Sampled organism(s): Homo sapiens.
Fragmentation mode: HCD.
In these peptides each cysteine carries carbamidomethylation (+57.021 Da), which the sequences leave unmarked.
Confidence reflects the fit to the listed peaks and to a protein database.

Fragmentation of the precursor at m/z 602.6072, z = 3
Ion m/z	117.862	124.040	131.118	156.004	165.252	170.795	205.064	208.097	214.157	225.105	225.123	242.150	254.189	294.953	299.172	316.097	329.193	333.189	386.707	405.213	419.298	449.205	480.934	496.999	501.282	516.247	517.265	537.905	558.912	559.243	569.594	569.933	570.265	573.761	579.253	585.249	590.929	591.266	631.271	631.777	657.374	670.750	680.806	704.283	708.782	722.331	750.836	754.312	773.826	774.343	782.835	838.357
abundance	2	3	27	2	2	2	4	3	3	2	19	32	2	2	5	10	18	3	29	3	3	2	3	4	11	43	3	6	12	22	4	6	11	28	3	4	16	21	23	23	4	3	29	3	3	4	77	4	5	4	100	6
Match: LQGM(ox)VDDGSDDRPAGTR (confident)
Modifications: oxidation on M4 | Molecular formula: C70H116N24O30S | Theoretical neutral mass: 1804.8010 Da | Precursor error: -0.7 ppm | Share of listed intensity explained: 70% | Bond coverage: 10 of 16 | From protein: PDZ and LIM domain protein 3 (PDLIM3, Q53GG5) | Organism: Homo sapiens | Observed mass: 1804.800 Da
Assigned peaks: 782.84 y(15)^2, 750.84 y(15)-64^2, 516.25 y(10)^2, 242.15 b(2), 386.71 y(7)^2, 680.81 y(13)^2, 573.76 y(11)^2, 631.78 y(12)^2 iso1, 631.27 y(12)^2, 225.12 b(2)-17, 329.19 y(6)^2, 501.28 y(5), 838.36 y(16)-17^2, 299.17 b(3), 773.83 y(15)-18^2, 657.37 y(6), 205.06 int. GM(ox), 333.19 y(3), 214.16 a(2)